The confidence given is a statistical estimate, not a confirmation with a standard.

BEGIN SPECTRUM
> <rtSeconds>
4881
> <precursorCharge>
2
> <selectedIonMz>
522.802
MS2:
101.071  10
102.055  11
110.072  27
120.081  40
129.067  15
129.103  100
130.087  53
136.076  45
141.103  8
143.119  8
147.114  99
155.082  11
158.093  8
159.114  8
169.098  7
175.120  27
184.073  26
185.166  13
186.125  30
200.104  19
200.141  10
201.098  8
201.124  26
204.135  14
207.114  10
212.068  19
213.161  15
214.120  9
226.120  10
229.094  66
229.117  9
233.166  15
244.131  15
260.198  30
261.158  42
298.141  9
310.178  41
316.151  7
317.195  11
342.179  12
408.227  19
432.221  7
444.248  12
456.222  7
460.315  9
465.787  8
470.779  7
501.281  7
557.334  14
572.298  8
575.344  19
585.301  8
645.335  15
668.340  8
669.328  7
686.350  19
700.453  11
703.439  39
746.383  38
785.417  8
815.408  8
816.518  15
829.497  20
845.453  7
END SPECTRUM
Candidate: NNIKDTVIK - highly likely
Mods: none
Neutral mass: 1043.589 Da
Stretches of unproven order: none
Peak assignments: 129.103 y1-18; 130.087 y1-17; 147.114 y1; 201.098 a2; 212.068 b2-17; 229.094 b2; 260.198 y2; 298.141 internal DTV-18; 316.151 internal DTV; 342.179 b3; 444.248 internal KDTV; 460.315 y4; 465.787 y8^2; 557.334 y5-18; 575.344 y5; 585.301 b5; 668.340 b6-18; 669.328 b6-17; 686.350 b6; 703.439 y6; 785.417 b7; 816.518 y7

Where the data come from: Experimental condition: organism: human gut metagenome; material: feces; clinical group: healthy. Digest: trypsin. The spectra come from orbitrap, and fragmentation was by HCD.